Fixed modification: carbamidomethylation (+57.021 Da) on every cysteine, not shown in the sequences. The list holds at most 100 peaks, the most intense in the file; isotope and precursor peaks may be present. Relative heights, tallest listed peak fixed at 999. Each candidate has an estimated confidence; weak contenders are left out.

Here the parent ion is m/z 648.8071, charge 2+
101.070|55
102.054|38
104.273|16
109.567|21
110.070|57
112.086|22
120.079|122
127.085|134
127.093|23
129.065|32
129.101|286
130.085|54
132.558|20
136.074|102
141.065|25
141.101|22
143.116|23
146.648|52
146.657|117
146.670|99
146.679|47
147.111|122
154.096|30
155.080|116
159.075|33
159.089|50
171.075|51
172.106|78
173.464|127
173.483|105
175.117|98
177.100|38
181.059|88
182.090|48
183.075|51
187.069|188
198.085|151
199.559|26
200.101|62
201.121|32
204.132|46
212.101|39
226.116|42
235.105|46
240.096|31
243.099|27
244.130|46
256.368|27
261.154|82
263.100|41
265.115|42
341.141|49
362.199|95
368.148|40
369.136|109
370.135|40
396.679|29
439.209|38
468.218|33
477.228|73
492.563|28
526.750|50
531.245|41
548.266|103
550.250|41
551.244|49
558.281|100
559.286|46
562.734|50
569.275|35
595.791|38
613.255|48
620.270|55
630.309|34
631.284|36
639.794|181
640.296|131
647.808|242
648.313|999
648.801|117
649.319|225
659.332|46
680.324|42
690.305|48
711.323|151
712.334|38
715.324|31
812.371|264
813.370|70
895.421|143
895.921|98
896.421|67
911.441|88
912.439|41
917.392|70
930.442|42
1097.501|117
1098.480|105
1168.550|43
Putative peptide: QAGEVTYADTNK
Confidence: 99%
Modified residues: none
Formula: C54H85N15O22
Calculated mass: 1295.5994 Da
Precursor mass error: +0.2 ppm
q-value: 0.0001
Marked peaks: 147.111 y1, 261.154 y2, 362.199 y3, 477.228 y4, 548.266 y5, 711.323 y6, 812.371 y7, 911.441 y8, 1097.501 y10, 1168.550 y11, 200.101 b2, 129.101 y1-H2O, 130.085 y1-NH3, 244.130 y2-NH3, 182.090 b2-H2O, 183.075 b2-NH3, 240.096 b3-NH3, 368.148 b4-H2O, 369.136 b4-NH3, 917.392 b9-H2O, 101.070 a1, 172.106 a2, 639.794 p-H2O++, 648.801 p++, 102.054 imm E, 136.074 imm Y, 640.296 p-H2O++ isotope, 813.370 y7 isotope, 912.439 y8 isotope

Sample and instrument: Source organism: Labeo rohita. Sample conditions: material: intestine tissue; treatment: vehicle (PBS injection); time: 48 hours post infection. Peptides were produced with trypsin as the protease. Recorded with HCD fragmentation (instrument: Orbitrap Fusion).